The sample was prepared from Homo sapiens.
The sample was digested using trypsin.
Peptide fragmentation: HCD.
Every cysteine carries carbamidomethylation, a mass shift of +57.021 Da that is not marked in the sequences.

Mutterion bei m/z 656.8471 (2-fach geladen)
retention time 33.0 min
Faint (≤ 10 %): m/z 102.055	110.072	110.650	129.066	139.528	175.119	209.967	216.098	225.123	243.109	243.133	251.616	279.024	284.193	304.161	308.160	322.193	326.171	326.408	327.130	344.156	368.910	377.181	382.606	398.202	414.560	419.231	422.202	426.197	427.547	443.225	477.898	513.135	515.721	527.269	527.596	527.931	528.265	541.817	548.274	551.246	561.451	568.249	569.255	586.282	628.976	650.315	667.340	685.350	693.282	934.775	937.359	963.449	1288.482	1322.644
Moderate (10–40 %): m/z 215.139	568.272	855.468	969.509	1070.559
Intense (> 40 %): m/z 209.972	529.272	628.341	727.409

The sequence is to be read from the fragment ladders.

The 2+ precursor ion, m/z 656.8471, has neutral mass 1311.680 Da.

y series (read from the C-terminus; start 19.018, water plus a proton):
y1 175.119: +156.101 = R
y2 304.161: +129.042 = E
y4 529.272: +225.111 = a gap that may be P + Q (this step gives no order)
y5 628.341: +99.069 = V
y6 727.409: +99.068 = V
y7 855.468: +128.059 = Q
y8 969.509: +114.041 = N
y9 1070.559: +101.050 = T
How far from the last y ion to MH+? 242.13 = a gap that may be E + L/I, or K + N (this step gives no order)

b series | from N-terminus | start H+ (1.007):
b2 243.133: +242.126 = a gap that may be E + L/I, or K + N (this step gives no order)
b? 586.282: +343.149 = a gap (residues unknown)
b? 685.350: +99.068 = V

Result: {242.126}TNQVV{225.111}ER, incomplete where a mass is shown.

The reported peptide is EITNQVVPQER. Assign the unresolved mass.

Gap 242.126 -> EI (242.127)
Gap 225.111 -> PQ (225.111)
Peptide mass: 1311.678 Da (calculated).

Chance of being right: 99%
What each peak is: 175.119 = y1+, 304.161 = y2+, 529.272 = y4+, 628.341 = y5+, 727.409 = y6+, 855.468 = y7+, 969.509 = y8+, 1070.559 = y9+, 243.133 = b2+, 586.282 = b5+, 685.350 = b6+, 419.231 = y7-H2O++, 527.269 = y9-NH3++, 225.123 = b2-H2O+, 326.171 = b3-H2O+, 568.272 = b5-H2O+, 569.255 = b5-NH3+, 667.340 = b6-H2O+, 102.055 = a1+, 215.139 = a2+, 216.098 = internal TN, 243.109 = internal NQ, 344.156 = internal TNQ, 443.225 = internal TNQV